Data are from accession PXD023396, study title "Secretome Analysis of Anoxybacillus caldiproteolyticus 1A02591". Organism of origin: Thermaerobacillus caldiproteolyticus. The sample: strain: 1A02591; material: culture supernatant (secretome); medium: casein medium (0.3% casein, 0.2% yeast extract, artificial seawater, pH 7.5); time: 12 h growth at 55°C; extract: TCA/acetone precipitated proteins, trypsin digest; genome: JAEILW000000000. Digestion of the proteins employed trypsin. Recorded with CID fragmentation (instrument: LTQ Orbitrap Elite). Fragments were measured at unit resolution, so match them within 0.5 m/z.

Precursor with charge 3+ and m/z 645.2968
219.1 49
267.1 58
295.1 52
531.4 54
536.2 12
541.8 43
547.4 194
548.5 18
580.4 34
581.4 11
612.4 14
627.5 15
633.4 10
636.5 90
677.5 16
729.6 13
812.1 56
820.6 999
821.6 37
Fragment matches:
267.1  a2
295.1  b2
547.4  b9-H2O(2+) or y13(3+)
580.4  y4
581.4  y4+i
820.6  y13(2+)
Suggested sequence: YMPIRDYDGNEYLER (possible, 60%); none of these (possible, 40%)